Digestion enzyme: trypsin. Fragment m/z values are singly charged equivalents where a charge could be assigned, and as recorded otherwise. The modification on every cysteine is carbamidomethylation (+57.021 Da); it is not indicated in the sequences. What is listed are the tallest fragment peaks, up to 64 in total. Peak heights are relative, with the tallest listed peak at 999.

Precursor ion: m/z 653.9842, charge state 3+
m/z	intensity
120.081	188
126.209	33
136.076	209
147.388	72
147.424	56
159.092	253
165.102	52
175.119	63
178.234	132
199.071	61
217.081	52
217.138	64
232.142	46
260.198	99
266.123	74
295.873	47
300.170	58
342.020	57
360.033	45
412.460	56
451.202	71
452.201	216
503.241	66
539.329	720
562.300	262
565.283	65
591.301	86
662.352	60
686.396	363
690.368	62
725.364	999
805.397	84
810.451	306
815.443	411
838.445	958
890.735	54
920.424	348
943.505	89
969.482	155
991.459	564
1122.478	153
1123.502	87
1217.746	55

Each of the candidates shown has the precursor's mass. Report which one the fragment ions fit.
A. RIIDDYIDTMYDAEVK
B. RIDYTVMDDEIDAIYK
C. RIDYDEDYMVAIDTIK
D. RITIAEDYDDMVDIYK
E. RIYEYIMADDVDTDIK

E, sequence RIYEYIMADDVDTDIK. The number of matched b and y ions is 0 for A, 0 for B, 1 for C, 0 for D and 10 for E.

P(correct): 99%
Peaks accounted for: y2 = 260.198 | y5 = 591.301 | y6 = 690.368 | y7 = 805.397 | y8 = 920.424 | y9 = 991.459 | b4 = 562.300 | b5 = 725.364 | b6 = 838.445 | b7 = 969.482 | y8-NH3^2 = 452.201 | a6 = 810.451 | int. DT-H2O = 199.071 | int. DT = 217.081 | imm(Y) = 136.076